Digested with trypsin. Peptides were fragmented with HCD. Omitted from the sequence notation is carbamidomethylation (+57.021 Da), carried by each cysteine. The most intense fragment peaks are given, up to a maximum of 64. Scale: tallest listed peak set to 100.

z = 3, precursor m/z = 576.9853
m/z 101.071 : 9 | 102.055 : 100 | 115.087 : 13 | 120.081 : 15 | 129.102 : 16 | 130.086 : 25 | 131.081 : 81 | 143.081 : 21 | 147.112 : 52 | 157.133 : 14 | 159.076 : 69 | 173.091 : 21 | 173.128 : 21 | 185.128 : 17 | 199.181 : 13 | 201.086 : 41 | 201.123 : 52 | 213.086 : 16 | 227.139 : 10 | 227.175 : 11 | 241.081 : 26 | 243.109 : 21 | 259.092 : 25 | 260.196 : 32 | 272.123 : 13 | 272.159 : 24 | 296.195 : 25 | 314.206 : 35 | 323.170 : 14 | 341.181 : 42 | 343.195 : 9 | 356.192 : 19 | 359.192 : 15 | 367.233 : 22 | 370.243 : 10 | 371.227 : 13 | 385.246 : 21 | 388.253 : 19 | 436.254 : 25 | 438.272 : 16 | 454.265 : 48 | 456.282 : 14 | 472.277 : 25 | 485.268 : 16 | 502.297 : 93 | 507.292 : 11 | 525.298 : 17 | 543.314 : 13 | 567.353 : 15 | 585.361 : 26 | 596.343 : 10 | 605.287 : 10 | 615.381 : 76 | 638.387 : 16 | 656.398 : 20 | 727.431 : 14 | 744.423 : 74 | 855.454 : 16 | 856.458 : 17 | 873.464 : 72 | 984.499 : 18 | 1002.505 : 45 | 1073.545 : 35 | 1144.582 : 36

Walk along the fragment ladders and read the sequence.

For the precursor at m/z 576.9853 in charge state 3+, the neutral mass is 1727.934 Da.

The y ladder begins at 19.018 (water plus a proton) and is read from the C-terminus:
y1 147.112: +128.094 = K
y2 260.196: +113.084 = L/I
y3 388.253: +128.057 = Q
y4 502.297: +114.044 = N
y5 615.381: +113.084 = L/I
y6 744.423: +129.042 = E
y7 873.464: +129.041 = E
y8 1002.505: +129.041 = E
y9 1073.545: +71.040 = A
y10 1144.582: +71.037 = A
Step from the final y ion to the whole peptide (MH+): 584.36 = a gap that this step does not resolve

In the b series, reading runs from the N-terminus and begins at a proton (1.007):
b2 159.076: +158.069 = perhaps A + S, or G + T (order unknown)
b3 272.159: +113.083 = L/I
b4 359.192: +87.033 = S
b5 472.277: +113.085 = L/I
b6 585.361: +113.084 = L/I
b7 656.398: +71.037 = A
b8 727.431: +71.033 = A

Result: <gap 158.069>LSLLAAEEELNQLK, incomplete where a mass is shown. Mass does not tell L from I, so L stands for either.

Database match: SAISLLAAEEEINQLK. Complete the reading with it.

SA weighs 158.069, for the gap of 158.069.
The whole peptide comes to 1727.931 Da, against 1727.934 measured.

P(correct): 99%
Assigned peaks:
  147.112 y1
  260.196 y2
  388.253 y3
  502.297 y4
  615.381 y5
  744.423 y6
  873.464 y7
  1002.505 y8
  1073.545 y9
  1144.582 y10
  159.076 b2
  272.159 b3
  359.192 b4
  472.277 b5
  585.361 b6
  656.398 b7
  727.431 b8
  129.102 y1-18
  130.086 y1-17
  370.243 y3-18
  371.227 y3-17
  485.268 y4-17
  855.454 y7-18
  984.499 y8-18
  341.181 b4-18
  454.265 b5-18
  567.353 b6-18
  638.387 b7-18
  131.081 a2
  115.087 int AA-28
  143.081 int AA
  157.133 int AI-28
  173.091 int AE-28
  173.128 int IS-28
  185.128 int AI
  199.181 int LL-28
  201.086 int AE
  201.123 int IS
  227.175 int LL
  241.081 int EE-18
  243.109 int NQ
  259.092 int EE
  272.123 int AAE
  296.195 int ISL-18
  314.206 int ISL
  356.192 int INQ
  385.246 int AISL
  101.071 immonium Q
  102.055 immonium E
  856.458 y7-18 isotope